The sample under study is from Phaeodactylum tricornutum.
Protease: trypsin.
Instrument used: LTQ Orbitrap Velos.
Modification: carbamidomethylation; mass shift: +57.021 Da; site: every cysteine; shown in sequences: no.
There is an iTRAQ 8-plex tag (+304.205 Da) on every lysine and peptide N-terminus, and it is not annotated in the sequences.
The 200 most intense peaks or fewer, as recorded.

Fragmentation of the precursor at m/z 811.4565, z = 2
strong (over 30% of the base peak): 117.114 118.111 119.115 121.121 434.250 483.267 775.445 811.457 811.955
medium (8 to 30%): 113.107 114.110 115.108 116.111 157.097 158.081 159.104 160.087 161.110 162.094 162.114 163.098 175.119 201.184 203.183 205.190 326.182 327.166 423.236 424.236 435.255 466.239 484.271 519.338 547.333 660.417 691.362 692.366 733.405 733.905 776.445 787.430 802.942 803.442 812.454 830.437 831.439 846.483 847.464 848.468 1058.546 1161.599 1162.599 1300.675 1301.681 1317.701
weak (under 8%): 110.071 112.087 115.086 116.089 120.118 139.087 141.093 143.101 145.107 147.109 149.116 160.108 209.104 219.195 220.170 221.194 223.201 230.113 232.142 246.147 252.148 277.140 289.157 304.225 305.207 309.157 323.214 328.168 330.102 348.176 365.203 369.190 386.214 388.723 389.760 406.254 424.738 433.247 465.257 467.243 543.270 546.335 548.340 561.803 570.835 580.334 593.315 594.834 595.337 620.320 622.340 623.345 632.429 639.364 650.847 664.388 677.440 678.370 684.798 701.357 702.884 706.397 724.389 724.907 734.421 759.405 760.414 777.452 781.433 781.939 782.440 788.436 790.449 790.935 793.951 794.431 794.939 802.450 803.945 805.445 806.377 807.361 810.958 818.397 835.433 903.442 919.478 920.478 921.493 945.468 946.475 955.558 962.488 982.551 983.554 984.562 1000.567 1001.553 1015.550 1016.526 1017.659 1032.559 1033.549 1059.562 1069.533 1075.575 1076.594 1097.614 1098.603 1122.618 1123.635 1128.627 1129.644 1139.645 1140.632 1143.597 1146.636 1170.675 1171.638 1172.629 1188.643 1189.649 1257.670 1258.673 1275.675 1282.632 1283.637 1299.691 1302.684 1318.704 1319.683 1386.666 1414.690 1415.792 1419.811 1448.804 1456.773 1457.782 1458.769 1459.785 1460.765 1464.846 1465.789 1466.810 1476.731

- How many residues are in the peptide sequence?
  12 amino acid residues.

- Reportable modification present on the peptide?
  No, none to report.

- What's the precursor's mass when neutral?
  From (m/z − 1.00728) × 2 we get 1620.898 Da.

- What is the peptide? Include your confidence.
  EILDAHRPPGGR (prob. 0.99)

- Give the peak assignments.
  110.071 Imm-H, 112.087 Imm-R-NH3, 113.107 reporter ion, 114.110 reporter ion, 115.108 reporter ion, 116.111 reporter ion, 117.114 reporter ion, 118.111 reporter ion, 119.115 reporter ion, 120.118 reporter ion, 121.121 reporter ion, 175.119 y1, 209.104 int(AH), 232.142 y2, 289.157 y3, 309.157 int(PPGG), 365.203 int(AHR), 369.190 y4-NH3, 386.214 y4, 388.723 y7++, 406.254 a1, 424.236 y8++, 424.738 y8++ isotope, 434.250 b1, 435.255 b1 isotope, 466.239 y5-NH3, 467.243 y5-NH3 isotope, 483.267 y5, 484.271 y5 isotope, 519.338 a2, 547.333 b2, 548.340 b2 isotope, 561.803 b7-NH3++, 594.834 y11++, 595.337 y11++ isotope, 622.340 y6-NH3, 623.345 y6-NH3 isotope, 632.429 a3, 639.364 y6, 660.417 b3, 724.389 b11++, 759.405 y7-NH3, 760.414 y7-NH3 isotope, 775.445 b4, 776.445 b4 isotope, 777.452 b4 2nd isotope, 802.450 p-H2O++, 802.942 p-NH3++, 803.442 p-NH3++ isotope, 803.945 p-NH3++ 2nd isotope, 811.457 p++, 811.955 p++ isotope, 812.454 p++ 2nd isotope, 830.437 y8-NH3, 831.439 y8-NH3 isotope, 846.483 b5, 847.464 y8, 848.468 y8 isotope, 945.468 y9-NH3, 946.475 y9-NH3 isotope, 962.488 y9, 983.554 b6, 984.562 b6 isotope, 1058.546 y10-NH3, 1075.575 y10, 1122.618 b7-NH3, 1139.645 b7, 1171.638 y11-NH3, 1188.643 y11, 1189.649 y11 isotope

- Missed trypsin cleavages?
  No missed sites.